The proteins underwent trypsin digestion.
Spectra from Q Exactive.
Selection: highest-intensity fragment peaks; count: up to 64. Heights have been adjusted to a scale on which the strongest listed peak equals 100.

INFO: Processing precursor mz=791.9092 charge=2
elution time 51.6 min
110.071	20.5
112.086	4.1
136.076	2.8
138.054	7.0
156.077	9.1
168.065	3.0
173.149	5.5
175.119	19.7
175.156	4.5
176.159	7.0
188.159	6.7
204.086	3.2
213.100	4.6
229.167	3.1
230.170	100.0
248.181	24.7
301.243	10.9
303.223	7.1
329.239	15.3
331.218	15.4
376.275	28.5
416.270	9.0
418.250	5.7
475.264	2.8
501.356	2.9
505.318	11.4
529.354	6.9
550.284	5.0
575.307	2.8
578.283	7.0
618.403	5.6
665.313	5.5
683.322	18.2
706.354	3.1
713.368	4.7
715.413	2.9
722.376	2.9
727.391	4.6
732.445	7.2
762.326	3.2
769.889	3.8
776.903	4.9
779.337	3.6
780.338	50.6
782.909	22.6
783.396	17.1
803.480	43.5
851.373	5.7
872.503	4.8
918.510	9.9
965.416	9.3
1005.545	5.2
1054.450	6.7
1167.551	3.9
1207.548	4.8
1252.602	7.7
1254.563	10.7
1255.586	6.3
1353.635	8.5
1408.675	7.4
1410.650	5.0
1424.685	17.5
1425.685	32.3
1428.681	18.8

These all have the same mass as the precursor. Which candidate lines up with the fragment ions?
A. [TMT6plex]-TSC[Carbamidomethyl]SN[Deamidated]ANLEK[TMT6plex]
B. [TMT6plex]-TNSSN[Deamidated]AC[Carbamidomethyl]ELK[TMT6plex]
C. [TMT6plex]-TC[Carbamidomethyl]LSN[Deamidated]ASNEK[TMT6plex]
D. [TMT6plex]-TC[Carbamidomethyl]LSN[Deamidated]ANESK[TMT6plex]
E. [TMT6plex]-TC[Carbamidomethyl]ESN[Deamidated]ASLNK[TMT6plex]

Candidate A: [TMT6plex]-TSC[Carbamidomethyl]SN[Deamidated]ANLEK[TMT6plex].

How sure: confident
Labelled peaks:
230.17: whole tag
303.22: a1
331.22: b1
376.28: y1
418.25: b2
505.32: y2
550.28: a3
578.28: b3
618.40: y3
665.31: b4
715.41: y4-NH3
732.45: y4
762.33: b5-H2O
780.34: b5
782.91: precursor-H2O 2+
783.40: precursor-NH3 2+
803.48: y5
851.37: b6
918.51: y6
965.42: b7
1005.55: y7
1207.55: b9
1252.60: y9